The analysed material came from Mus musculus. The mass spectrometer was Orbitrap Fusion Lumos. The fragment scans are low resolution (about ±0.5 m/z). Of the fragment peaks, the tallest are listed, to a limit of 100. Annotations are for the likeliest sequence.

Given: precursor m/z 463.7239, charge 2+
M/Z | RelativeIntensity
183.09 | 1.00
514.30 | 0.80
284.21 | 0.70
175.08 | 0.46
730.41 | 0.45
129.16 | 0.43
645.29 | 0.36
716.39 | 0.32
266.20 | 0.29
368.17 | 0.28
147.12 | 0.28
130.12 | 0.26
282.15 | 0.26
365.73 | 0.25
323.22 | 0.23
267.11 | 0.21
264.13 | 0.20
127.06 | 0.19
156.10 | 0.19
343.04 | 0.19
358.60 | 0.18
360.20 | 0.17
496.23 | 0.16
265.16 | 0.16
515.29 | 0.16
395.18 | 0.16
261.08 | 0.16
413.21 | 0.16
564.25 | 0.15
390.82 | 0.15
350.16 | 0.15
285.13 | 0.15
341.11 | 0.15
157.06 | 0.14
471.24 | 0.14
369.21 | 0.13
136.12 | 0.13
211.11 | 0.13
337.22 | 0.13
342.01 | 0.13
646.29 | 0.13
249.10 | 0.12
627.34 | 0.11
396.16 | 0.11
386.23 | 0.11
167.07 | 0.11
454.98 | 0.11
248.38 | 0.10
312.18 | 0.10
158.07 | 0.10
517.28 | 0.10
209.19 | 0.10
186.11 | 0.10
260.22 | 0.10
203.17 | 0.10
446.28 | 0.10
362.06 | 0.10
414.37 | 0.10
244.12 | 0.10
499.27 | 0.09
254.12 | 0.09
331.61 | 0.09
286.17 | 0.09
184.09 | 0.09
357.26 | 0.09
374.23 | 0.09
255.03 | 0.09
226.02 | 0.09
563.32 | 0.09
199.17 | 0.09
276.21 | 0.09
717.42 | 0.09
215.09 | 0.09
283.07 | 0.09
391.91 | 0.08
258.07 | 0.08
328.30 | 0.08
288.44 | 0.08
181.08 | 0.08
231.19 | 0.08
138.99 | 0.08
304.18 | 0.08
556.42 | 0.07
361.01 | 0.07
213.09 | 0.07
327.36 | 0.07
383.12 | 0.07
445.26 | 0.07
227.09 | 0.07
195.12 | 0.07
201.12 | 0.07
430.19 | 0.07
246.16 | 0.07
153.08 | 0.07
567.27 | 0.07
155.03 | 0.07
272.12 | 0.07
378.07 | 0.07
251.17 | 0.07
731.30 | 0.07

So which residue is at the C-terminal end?
Lysine, i.e. K.

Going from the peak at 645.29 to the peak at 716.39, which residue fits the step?
A gap of 71.10 fits alanine (A), residue mass 71.04.

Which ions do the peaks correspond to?
183.09: a2
514.30: y4
284.21: y2
129.16: y1-H2O
645.29: y5
716.39: y6
266.20: y2-H2O
147.12: y1
282.15: b3
264.13: b3-H2O
496.23: b5-H2O
515.29: y4 iso1
413.21: y3 or b4
211.11: b2
646.29: y5 iso1
627.34: y5-H2O
454.98: p-H2O++
254.12: a3
717.42: y6 iso1

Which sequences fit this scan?
[Dehydrated]-EVAMTEHK, near certain

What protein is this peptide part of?
Sodium/potassium-transporting ATPase subunit alpha-3 (Atp1a3, Q6PIC6), residues 28 to 35.

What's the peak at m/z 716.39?
The signal at m/z 716.39 is annotated y6: the last 6 residues (AMTEHK), charge 1+.

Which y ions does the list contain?
y1, y2, y4, y5 and y6.